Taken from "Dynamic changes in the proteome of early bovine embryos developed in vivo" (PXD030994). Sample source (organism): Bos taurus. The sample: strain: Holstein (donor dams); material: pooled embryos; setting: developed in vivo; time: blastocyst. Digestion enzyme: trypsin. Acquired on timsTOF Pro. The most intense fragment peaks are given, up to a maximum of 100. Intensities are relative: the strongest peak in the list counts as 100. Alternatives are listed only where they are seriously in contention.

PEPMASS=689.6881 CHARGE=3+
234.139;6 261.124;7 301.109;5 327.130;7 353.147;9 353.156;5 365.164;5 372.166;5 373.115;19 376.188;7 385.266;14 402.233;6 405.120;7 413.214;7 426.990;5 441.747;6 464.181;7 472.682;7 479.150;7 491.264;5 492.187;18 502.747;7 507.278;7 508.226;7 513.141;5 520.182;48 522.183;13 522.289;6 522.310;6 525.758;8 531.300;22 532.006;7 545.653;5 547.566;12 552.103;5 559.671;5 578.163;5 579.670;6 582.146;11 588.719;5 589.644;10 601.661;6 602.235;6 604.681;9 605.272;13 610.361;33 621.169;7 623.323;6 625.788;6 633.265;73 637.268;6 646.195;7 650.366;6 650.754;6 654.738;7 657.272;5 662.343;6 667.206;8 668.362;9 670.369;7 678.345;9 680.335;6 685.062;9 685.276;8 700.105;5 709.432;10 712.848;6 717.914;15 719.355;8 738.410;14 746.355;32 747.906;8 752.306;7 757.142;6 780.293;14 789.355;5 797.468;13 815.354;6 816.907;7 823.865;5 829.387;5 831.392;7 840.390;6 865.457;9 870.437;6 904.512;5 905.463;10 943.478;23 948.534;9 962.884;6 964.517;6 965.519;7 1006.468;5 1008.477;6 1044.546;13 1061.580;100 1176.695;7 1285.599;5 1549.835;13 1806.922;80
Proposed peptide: M(+15.99)IPC(+57.02)DFLIPVQSQHPIR (99%)
Mods: oxidation on M1 and carbamidomethylation on C4; Intensity explained: 42%; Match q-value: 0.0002; Protein: Glucose-6-phosphate isomerase (GPI, Q3ZBD7); Protein positions: 401-417; Species: Bos taurus; Neutral mass: 2066.042 Da
Ion assignments:
- y9, 1061.58
- y15, 1806.92
- int(PC(+57.02)DFL), 633.27
- int(PC(+57.02)DF), 520.18
- y9 2+, 531.30
- int(PC(+57.02)D), 373.12
- y12 2+, 717.91
- b6, 780.29
- y13, 1549.84
- y9-NH3, 1044.55
- y7, 865.46
- b2, 261.12
- a6, 752.31
- y8 isotope, 965.52
- y5, 650.37
- y8, 964.52
- y9-H2O 2+, 522.29
- y4, 522.31
- int(SQH), 353.16
- b7-CH4SO, 829.39
- b8, 1006.47